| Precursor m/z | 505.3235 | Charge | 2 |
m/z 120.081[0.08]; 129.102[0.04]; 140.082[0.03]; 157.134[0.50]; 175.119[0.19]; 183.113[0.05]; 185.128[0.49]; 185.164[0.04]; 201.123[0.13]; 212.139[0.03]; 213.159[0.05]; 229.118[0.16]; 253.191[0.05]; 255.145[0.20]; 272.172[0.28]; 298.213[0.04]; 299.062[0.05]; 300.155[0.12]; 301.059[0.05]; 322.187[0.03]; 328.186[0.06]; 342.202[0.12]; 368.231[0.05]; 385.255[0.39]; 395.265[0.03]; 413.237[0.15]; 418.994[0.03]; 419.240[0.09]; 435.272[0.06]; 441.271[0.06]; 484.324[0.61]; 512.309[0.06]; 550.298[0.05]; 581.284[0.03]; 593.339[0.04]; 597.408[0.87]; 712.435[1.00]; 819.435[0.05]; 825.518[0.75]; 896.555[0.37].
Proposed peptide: LALDLVLPR
P(correct): 0.99
PTMs: none
Elemental formula: C47H84N12O12
Calculated monoisotopic mass: 1008.6332 Da
Precursor mass error: -0.7 ppm
Cleavages seen: 8 of 8
Source protein: Carbohydrate sulfotransferase 6 (CHST6, Q9GZX3)
Residues whose order the peaks leave open: none
Peaks accounted for: y1 +R (175.119) | y2 +P (272.172) | y3 +L (385.255) | y4 +V (484.324) | y5 +L (597.408) | y6 +D (712.435) | y7 +L (825.518) | y8 +A (896.555) | b2 +LA (185.128) | b3 +L (298.213) | b4 +D (413.237) | y2-NH3 (255.145) | y3-NH3 (368.231) | a2 (157.134) | internal LV-CO (185.164) | internal LD-CO (201.123) | internal LV (213.159) | internal LD (229.118) | internal ALD (300.155) | internal DLV (328.186) | internal LDL (342.202) | internal LDLV (441.271)

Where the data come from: This one is from Homo sapiens. The data were collected using HCD fragmentation.